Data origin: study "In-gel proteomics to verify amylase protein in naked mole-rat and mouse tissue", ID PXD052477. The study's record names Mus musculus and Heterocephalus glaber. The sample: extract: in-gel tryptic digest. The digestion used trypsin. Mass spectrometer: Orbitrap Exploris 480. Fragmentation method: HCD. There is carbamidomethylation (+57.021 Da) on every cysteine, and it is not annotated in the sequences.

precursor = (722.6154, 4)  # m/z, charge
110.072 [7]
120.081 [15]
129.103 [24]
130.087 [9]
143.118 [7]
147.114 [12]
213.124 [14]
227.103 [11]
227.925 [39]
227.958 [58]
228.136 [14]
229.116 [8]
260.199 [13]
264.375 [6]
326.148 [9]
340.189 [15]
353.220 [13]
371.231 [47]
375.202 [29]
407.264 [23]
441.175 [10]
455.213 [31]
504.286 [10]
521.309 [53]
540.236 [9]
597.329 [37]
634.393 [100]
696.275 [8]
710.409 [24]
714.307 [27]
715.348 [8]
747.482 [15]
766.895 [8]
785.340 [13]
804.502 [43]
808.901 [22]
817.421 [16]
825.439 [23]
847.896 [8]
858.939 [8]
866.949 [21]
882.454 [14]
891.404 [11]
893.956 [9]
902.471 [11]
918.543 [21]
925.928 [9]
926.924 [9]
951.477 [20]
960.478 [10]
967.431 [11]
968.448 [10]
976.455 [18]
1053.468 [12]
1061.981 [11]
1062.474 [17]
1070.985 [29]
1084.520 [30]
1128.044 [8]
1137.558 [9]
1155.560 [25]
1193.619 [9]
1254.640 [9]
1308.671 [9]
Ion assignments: 147.114 y1; 260.199 y2; 407.264 y3; 521.309 y4; 634.393 y5; 747.482 y6; 804.502 y7; 918.543 y8; 1308.671 y12; 766.895 y14^2+; 817.421 y15^2+; 866.949 y16^2+; 902.471 y17^2+; 371.231 b3; 597.329 b5; 710.409 b6; 825.439 b7; 882.454 b8; 1084.520 b10; 1155.560 b11; 1254.640 b12; 847.896 b16^2+; 891.404 b17^2+; 1070.985 b21^2+; 129.103 y1-18; 130.087 y1-17; 504.286 y4-17; 808.901 y15-17^2+; 893.956 y17-17^2+; 353.220 b3-18; 951.477 b9-18; 1137.558 b11-18; 925.928 b18-18^2+; 976.455 b19-18^2+; 1061.981 b21-18^2+; 1062.474 b21-17^2+; 227.103 internal EP; 228.136 internal IN; 326.148 internal TSH; 340.189 internal IEP; 375.202 internal INF; 441.175 internal TSHD; 455.213 internal PELD; 110.072 imm. H; 120.081 imm. F
Match: KIEPELDGSDAVTSHDSSTNGLINFIK
Certainty: 0.99
Formula: C124H199N33O46; Monoisotopic mass: 2886.4247 Da; Precursor error: +2.7 ppm; Intensity explained: 77%; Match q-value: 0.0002; Precursor neutral mass: 2886.432 Da; Residues the ladder does not order: K1-E3, P4-E5, S9-D10, S14-H15, S18-T19